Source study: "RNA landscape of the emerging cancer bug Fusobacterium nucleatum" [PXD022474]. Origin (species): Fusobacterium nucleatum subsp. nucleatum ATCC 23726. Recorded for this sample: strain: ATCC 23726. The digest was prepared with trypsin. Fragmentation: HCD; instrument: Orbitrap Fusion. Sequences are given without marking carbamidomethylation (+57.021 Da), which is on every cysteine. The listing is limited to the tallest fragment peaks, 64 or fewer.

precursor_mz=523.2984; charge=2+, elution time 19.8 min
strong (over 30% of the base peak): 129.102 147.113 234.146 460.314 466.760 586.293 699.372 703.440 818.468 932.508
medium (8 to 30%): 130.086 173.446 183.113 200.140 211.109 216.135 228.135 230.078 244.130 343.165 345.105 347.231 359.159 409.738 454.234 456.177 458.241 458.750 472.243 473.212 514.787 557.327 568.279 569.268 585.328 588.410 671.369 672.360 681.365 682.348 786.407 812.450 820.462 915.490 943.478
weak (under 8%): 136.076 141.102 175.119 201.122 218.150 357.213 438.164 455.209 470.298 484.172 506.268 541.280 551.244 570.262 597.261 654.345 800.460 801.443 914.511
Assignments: 147.113 [y(1) +K], 234.146 [y(2) +S], 347.231 [y(3) +I], 460.314 [y(4) +L], 588.410 [y(5) +K], 703.440 [y(6) +D], 818.468 [y(7) +D], 409.738 [y(7)^2], 932.508 [y(8) +N], 466.760 [y(8)^2], 228.135 [b(2) +IN], 343.165 [b(3) +D], 586.293 [b(5) +DK], 699.372 [b(6) +L], 812.450 [b(7) +I], 129.102 [y(1)-18], 130.086 [y(1)-17], 216.135 [y(2)-18], 800.460 [y(7)-18], 801.443 [y(7)-17], 914.511 [y(8)-18], 915.490 [y(8)-17], 458.241 [y(8)-17^2], 211.109 [b(2)-17], 568.279 [b(5)-18], 569.268 [b(5)-17], 681.365 [b(6)-18], 682.348 [b(6)-17], 200.140 [a(2)], 514.787 [p-17^2], 230.078 [int ND], 244.130 [int DK], 345.105 [int NDD], 357.213 [int DKL], 359.159 [int DDK], 470.298 [int DKLI], 472.243 [int DDKL]
Candidate: INDDKLISK
Conf.: confident, 99%
Modifications: none
Chemical formula: C45H80N12O16
Calculated mass: 1044.5815 Da
Share of listed intensity explained: 77%
Cleavages seen: 8 of 8
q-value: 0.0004
Source protein: Glutathione hydrolase proenzyme (ggt, D5REB7)
Protein positions: 325-333
Taxon: Fusobacterium nucleatum
Precursor neutral mass: 1044.582 Da
Residues the ladder does not order: none